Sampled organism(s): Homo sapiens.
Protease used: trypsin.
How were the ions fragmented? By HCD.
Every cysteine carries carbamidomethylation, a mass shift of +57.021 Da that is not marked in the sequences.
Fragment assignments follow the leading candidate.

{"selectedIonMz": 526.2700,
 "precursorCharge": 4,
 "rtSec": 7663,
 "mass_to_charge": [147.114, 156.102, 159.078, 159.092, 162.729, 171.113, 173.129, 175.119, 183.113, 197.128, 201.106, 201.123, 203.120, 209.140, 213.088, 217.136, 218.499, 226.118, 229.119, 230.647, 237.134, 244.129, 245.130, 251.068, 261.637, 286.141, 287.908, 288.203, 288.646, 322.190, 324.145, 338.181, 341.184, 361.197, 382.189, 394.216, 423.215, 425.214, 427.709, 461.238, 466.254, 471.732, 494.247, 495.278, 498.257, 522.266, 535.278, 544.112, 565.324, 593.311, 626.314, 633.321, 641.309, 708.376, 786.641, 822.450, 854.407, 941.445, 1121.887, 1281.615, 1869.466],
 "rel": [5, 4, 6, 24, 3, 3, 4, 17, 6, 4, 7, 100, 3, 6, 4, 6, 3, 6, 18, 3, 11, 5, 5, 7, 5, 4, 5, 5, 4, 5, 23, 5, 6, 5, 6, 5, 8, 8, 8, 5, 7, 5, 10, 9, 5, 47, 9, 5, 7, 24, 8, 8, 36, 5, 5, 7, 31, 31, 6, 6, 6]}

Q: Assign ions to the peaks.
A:
y1	175.119
y2	361.197
y3	498.257
y4	626.314
y6	854.407
y6(2+)	427.709
y7	941.445
y8(2+)	535.278
y10	1281.615
y10(2+)	641.309
b2	229.119
b3	286.141
a2	201.123
LG internal	171.113
VP internal	197.128
HV-28 internal	209.140
PN[Deamidated] internal	213.088
HV internal	237.134
N[Deamidated]K internal	244.129
WH internal	324.145
PN[Deamidated]K internal	341.184
WHV internal	423.215
GIWH internal	494.247
W immonium	159.092

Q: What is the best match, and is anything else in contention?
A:
1) DLGIWHVPN[Deamidated]KSPMQHWR - 85%
2) DLGIWHVPNKSPMQHWR with an M+1 precursor - 5%
A deamidated peptide is hard to tell from a heavier isotope of the unmodified one.

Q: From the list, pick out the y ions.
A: y1, y2, y3, y4, y6, y7, y8 and y10.

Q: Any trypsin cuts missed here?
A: No cut occurred after K10, so the count is 1.

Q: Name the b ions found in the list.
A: b2 and b3.